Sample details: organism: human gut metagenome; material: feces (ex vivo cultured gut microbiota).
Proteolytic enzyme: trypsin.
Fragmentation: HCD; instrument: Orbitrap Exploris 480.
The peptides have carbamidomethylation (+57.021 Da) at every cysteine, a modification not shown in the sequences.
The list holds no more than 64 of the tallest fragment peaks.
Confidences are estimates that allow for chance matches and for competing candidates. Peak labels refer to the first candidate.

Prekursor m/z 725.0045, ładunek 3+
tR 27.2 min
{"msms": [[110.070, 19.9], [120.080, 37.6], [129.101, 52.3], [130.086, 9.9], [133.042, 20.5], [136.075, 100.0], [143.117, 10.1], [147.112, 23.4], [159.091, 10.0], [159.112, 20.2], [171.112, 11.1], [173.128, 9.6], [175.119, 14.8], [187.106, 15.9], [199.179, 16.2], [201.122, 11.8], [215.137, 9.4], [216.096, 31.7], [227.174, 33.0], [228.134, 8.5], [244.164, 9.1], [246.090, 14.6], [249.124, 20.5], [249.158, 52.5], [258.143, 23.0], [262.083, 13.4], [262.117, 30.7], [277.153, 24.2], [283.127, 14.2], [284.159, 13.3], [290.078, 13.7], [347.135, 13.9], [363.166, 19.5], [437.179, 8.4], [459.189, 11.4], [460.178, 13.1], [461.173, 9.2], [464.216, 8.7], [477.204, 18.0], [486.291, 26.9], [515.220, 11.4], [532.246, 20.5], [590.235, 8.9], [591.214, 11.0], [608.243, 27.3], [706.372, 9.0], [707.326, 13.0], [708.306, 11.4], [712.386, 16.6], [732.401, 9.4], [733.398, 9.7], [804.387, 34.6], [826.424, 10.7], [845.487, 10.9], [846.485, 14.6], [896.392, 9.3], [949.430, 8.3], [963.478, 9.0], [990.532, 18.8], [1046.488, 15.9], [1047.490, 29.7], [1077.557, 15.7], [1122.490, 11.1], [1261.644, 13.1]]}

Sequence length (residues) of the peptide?
Length: 18 residues.

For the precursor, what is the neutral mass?
2171.992 Da, calculated as (m/z − 1.00728) × 3.

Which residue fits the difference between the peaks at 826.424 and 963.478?
A difference of 137.054 is observed; it matches histidine (H), residue mass 137.059.

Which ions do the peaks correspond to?
y1 +K 147.112 | y4 +PLE 486.291 | y6 +PE 712.386 | y7 +N 826.424 | y8 +H 963.478 | y14^2+ 804.387 | b2 +LY 277.153 | b3 +C 437.179 | b16^2+ 949.430 | y1-H2O 129.101 | y1-NH3 130.086 | y2-H2O 258.143 | a2 249.158 | Imm-H 110.070 | Imm-F 120.080 | Imm-C(cam) 133.042 | Imm-Y 136.075

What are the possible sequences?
{"LYCEPTGNFQHNPEPLEK": 0.99}

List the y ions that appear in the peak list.
y1, y4, y6, y7, y8 and y14.

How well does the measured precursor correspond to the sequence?
Calculated m/z 725.0055 implies an error of -1.3 ppm.

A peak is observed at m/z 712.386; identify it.
The m/z 712.386 peak is y6, meaning the last 6 residues (PEPLEK), charge 1+.